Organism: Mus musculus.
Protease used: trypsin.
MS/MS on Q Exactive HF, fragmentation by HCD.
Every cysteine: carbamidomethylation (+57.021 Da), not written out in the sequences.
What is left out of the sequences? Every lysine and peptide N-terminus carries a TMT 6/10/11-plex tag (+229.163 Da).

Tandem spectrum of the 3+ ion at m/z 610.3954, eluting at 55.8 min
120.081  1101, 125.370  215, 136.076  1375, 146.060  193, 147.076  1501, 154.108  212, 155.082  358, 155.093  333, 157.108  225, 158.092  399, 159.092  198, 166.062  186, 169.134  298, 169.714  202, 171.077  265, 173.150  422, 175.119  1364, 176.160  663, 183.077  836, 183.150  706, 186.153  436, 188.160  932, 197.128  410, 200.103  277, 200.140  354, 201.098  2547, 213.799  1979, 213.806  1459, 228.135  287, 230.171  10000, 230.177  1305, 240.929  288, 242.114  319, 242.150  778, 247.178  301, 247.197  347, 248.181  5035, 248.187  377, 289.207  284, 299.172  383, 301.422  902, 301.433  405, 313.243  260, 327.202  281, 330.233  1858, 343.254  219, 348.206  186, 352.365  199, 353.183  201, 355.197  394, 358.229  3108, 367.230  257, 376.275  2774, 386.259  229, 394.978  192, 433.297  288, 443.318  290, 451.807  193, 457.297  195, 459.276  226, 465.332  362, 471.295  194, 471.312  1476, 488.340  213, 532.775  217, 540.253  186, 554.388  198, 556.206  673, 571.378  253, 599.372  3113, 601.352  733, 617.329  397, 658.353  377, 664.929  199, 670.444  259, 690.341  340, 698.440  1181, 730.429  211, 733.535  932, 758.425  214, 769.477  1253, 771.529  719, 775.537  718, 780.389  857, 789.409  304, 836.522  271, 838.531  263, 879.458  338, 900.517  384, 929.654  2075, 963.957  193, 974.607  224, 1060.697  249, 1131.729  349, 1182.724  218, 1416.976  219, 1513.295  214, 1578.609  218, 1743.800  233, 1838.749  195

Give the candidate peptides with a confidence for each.
QLQVAMPVKK, confident

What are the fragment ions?
tag ion at 230.171; internal-QVA at 299.172; a1 at 330.233; b1 at 358.229; y1 at 376.275; a2 at 443.318; y4(2+) at 465.332; b2 at 471.312; internal-PVK at 554.388; a3 at 571.378; b3 at 599.372; a4 at 670.444; b4 at 698.440; y2 at 733.535; b5 at 769.477; b6 at 900.517; y4 at 929.654; y5 at 1060.697; y6 at 1131.729

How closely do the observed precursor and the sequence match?
Taking 610.3932 as the calculated m/z, the error equals +3.6 ppm.

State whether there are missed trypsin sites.
1 left uncut: after K9.